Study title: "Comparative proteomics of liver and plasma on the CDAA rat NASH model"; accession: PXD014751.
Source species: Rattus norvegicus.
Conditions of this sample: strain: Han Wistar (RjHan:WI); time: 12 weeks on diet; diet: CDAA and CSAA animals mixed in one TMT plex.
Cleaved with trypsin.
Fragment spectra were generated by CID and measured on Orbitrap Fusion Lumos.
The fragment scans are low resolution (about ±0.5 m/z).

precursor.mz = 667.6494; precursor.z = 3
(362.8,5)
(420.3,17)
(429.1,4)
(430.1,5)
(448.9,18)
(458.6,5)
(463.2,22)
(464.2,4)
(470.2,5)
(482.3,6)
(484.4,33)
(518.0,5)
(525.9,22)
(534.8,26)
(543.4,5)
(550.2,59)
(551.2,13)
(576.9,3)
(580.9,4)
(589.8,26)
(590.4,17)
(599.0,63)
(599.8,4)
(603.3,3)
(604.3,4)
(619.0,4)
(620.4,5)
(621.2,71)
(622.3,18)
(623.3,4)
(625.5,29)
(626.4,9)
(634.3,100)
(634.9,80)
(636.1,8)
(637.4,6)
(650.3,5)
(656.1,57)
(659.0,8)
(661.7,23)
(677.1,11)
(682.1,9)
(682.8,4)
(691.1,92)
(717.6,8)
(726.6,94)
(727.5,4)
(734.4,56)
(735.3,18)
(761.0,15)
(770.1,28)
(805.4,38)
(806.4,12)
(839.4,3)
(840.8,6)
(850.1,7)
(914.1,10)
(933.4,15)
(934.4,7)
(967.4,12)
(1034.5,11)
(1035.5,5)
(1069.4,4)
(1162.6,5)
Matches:
#1 [TMT6plex]-DHQNDGATQALASC[Carbamidomethyl]QR | 99%
Mods: a TMT 6/10/11-plex tag on the N-terminus and carbamidomethylation on C14; Precursor error: -3.5 ppm; Bond coverage: 13 of 15; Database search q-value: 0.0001; Protein: Protein ERGIC-53 (Lman1, Q62902); Species: Rattus norvegicus; Specificity: one end was not made by the enzyme
Peak labels:
  362.8 b4++
  420.3 b5++
  448.9 b6++
  463.2 y3
  482.3 b2
  484.4 b7++
  525.9 b8-H2O++
  534.8 b8++
  550.2 y4
  551.2 y4 M+1
  589.8 b9-H2O++
  599.0 b9++
  603.3 y5-H2O
  604.3 y5-NH3
  621.2 y5
  622.3 y5 M+1
  625.5 b10-H2O++
  634.3 b10++
  661.7 prec-H2O+++
  691.1 b11++
  717.6 b12-H2O++
  726.6 b12++
  734.4 y6
  735.3 y6 M+1
  770.1 b13++
  805.4 y7
  806.4 y7 M+1
  839.4 b5
  850.1 b14++
  914.1 b15++
  933.4 y8
  934.4 y8 M+1
  967.4 b7
  1034.5 y9
  1035.5 y9 M+1
  1162.6 y11